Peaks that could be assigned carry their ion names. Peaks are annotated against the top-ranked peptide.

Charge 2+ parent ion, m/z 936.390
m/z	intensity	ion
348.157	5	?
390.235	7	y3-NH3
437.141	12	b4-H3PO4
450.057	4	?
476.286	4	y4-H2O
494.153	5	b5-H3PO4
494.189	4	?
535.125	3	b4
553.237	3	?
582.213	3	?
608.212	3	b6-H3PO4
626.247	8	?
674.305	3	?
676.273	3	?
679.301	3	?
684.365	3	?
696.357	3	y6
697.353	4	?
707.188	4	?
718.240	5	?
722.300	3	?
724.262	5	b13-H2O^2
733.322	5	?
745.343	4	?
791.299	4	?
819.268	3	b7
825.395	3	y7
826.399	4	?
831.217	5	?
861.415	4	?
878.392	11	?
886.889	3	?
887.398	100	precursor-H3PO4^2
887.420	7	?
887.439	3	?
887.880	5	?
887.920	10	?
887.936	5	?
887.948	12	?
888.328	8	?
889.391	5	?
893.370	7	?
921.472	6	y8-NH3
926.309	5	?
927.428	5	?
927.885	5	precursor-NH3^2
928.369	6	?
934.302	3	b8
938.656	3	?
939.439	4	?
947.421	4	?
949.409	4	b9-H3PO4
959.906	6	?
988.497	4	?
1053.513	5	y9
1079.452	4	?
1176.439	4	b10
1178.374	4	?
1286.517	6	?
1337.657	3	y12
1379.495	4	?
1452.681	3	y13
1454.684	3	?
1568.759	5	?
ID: S[Phospho]HDDGNIDLESDSFLK (confidence 99%)
PTMs: phosphorylation on S1; Elemental formula: C75H115N20O34P; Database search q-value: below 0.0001

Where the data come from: The sample was prepared from Homo sapiens. The sample: strain: HEK293T; material: cell lysate; extract: TiO2 phosphopeptide enrichment; genotype: GFP only (control). Protease: trypsin.